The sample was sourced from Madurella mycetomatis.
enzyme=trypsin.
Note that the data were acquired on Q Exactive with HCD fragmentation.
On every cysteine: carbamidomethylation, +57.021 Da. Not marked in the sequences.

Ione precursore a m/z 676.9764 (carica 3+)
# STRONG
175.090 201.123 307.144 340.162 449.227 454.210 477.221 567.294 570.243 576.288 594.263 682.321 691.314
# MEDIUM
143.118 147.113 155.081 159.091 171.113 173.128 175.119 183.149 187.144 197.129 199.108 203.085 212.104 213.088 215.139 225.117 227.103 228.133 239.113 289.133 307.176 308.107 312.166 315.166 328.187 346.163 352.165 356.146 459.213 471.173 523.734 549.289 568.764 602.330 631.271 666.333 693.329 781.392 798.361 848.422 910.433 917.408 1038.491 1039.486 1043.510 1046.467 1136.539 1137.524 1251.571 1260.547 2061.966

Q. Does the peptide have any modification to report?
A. None to report.

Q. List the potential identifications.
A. {"AMPGGQHVDPEEVDLFCK": 0.99}

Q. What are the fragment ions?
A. 147.113 (y1); 307.144 (y2); 454.210 (y3); 567.294 (y4); 682.321 (y5); 781.392 (y6); 910.433 (y7); 1039.486 (y8); 1136.539 (y9); 568.764 (y9++); 1251.571 (y10); 203.085 (b2); 289.133 (y2-H2O); 175.090 (a2); 212.104 (internal PGG); 328.187 (internal VDL); 340.162 (internal PGGQ); 356.146 (internal PEE); 471.173 (internal DPEE); 477.221 (internal PGGQH); 570.243 (internal PEEVD); 576.288 (internal PGGQHV)

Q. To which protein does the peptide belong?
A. NEDD8-activating enzyme E1 regulatory subunit (MMYC01_200230, A0A175WI39), residues 375 to 392.